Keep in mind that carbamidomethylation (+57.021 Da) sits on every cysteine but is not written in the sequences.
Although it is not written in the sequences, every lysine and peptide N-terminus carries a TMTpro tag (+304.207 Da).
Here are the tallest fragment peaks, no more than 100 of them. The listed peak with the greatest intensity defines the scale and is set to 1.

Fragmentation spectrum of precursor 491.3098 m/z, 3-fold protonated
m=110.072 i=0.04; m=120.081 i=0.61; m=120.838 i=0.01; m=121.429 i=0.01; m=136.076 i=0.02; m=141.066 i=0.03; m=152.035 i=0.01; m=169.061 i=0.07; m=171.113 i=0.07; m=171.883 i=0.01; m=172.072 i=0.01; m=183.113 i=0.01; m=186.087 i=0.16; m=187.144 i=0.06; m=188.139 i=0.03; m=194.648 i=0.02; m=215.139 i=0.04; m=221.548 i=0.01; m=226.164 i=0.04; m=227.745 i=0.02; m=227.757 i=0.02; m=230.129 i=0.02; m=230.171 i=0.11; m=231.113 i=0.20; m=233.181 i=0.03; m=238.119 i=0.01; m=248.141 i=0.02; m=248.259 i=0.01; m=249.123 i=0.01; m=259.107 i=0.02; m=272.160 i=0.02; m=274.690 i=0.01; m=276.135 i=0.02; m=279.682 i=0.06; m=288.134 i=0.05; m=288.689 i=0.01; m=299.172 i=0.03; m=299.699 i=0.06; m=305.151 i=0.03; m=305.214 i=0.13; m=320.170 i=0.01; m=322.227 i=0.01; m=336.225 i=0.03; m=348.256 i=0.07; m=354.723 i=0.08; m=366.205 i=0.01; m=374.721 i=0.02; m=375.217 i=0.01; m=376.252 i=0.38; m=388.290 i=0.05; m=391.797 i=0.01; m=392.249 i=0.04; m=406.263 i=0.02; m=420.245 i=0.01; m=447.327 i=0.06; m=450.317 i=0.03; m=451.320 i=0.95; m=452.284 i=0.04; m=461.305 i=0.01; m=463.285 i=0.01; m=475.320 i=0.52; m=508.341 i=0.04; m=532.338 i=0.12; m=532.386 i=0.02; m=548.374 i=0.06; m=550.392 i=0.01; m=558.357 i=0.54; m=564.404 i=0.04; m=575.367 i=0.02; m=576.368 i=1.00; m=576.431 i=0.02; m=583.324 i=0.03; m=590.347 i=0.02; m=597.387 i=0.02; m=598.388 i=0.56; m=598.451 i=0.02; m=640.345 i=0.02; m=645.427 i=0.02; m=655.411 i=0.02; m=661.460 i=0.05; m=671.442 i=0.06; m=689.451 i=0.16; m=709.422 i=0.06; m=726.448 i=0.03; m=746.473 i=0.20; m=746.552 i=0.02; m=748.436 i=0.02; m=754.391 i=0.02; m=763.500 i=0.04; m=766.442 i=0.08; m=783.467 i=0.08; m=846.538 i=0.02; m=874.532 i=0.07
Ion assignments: 120.081 imm(F), 171.113 internal LG, 186.087 internal GQ, 187.144 internal TL-28, 215.139 internal TL, 226.164 y1^2+, 248.141 internal QF-28, 272.160 internal TLG, 276.135 internal QF, 299.172 internal LGQ, 299.699 y2^2+, 305.214 cleaved tag, 348.256 a1, 376.252 b1, 447.327 a2, 451.320 y1, 475.320 b2, 548.374 a3, 558.357 b3-18, 576.368 b3, 598.388 y2, 661.460 a4, 671.442 b4-18, 689.451 b4, 709.422 y3-17, 726.448 y3, 746.473 b5, 766.442 y4-17, 783.467 y4, 846.538 a6, 874.532 b6
Candidate sequences:
1. AVTLGQFK (99%)
PTMs: only the fixed ones
Molecular formula: C56[13C]14H116N12[15N]4O17
Intensity explained: 77%
Backbone bonds with an ion: 7 of 7
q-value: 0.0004
Protein: Axin-1 (AXIN1, O15169)
Observed mass: 1470.908 Da
Order not shown by the fragments: none

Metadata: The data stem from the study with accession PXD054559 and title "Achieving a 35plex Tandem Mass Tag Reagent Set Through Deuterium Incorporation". organism=Homo sapiens. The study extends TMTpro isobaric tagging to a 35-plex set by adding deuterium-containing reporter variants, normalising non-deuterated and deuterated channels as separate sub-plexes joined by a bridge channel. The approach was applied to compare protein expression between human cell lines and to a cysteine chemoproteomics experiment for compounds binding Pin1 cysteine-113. Sample conditions: material: cells. Proteins were proteolysed with trypsin. How were the ions fragmented? By HCD.